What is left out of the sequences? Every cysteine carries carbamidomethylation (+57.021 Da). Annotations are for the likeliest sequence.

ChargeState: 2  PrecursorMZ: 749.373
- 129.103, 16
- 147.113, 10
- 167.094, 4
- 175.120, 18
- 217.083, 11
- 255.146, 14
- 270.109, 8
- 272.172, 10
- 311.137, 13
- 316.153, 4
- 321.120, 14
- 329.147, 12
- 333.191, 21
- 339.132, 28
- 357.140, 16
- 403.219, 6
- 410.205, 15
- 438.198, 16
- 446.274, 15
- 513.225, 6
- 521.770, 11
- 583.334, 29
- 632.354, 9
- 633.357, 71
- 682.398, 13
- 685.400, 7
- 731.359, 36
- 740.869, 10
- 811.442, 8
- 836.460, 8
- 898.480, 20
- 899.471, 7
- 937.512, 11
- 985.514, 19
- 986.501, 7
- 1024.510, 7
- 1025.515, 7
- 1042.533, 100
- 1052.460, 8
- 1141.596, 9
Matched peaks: y1 +R 175.120 | y3 +SA 333.191 | y4 +L 446.274 | y5 +H 583.334 | y6 +V 682.398 | y7 +E 811.442 | y8 +S 898.480 | y9 +S 985.514 | y10 +G 1042.533 | y10^2+ 521.770 | y11 +V 1141.596 | b3 +(pyro)-QGT 270.109 | b4 +S 357.140 | b6 +VG 513.225 | b11 1052.460 | y10-H2O 1024.510 | y10-NH3 1025.515 | b4-H2O 339.132 | b5-H2O 438.198 | a4 329.147 | prec-NH3^2+ 740.869 | int. SE 217.083 | int. SEV 316.153
Call: (pyro)-QGTSVGSSEVHLSAR, probability 0.99
PTMs: cyclisation to pyroglutamate on the N-terminus
Calculated monoisotopic mass: 1496.7219 Da
Explained intensity: 61%
Cleavages seen: 11 of 14
Neutral mass: 1496.731 Da

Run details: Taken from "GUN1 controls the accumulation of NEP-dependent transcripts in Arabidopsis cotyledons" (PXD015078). Species sampled: Arabidopsis thaliana. The sample: strain: Col-0; genotype: wild type; material: seedlings (cotyledons); treatment: lincomycin; time: 6 days after sowing; extract: soluble protein fraction. The protein sample was treated with trypsin for digestion. Instrument = Q Exactive.